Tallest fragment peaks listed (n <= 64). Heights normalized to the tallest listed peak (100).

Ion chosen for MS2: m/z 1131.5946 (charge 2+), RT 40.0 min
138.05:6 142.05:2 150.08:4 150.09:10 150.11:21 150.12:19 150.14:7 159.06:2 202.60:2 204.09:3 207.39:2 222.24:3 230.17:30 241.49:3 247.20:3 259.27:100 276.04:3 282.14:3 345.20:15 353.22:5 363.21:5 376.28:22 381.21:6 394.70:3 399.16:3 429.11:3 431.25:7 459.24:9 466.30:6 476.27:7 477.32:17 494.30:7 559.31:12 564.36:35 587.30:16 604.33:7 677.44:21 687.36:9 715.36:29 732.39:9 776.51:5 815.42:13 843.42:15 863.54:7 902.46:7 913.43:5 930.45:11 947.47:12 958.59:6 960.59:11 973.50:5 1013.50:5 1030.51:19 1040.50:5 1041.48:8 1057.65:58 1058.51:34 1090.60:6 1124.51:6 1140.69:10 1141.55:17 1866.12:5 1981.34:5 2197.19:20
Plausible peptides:
1. [+229.1629]-DNQQQSQM[+15.9949]PPSVISTK[+229.1629] (confidence 0.99)
Modified residues: a TMT 6/10/11-plex tag on the N-terminus, oxidation on M8 and a TMT 6/10/11-plex tag on K16 | Calculated monoisotopic mass: 2261.1727 Da | Share of listed intensity explained: 60% | Bond coverage: 15 of 15 | From protein: Uncharacterized protein YuzM (yuzM, C0H3R1) | Protein positions: 2-17 | Protein's organism: Bacillus subtilis | Observed mass: 2261.175 Da | Order taken from the database: none
Fragment assignments:
y8 1057.65
y3 564.36
b7 1058.51
cleaved tag 230.17
b4 715.36
y1 376.28
y4 677.44
a7 1030.51
b8-CH4SO 1141.55
y2 477.32
b3 587.30
b1 345.20
b5 843.42
a5 815.42
a3 559.31
b6 930.45
y7 960.59
y9-CH4SO 1140.69
a4 687.36
b2 459.24
b7-NH3 1041.48
y6 863.54
a2 431.25
a6 902.46
internal PPSVI 494.30
internal PPSV 381.21
b7-H2O 1040.50
b6-NH3 913.43
y5 776.51
internal PPS 282.14

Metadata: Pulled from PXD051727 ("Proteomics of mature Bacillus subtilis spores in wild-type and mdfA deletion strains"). The biological material was derived from Bacillus subtilis PY79. Sample conditions: strain: PY79; material: mature spores; extract: high pH reversed-phase peptide fraction; fraction: 3. The peptides result from digestion with trypsin. Instrument | Orbitrap Fusion.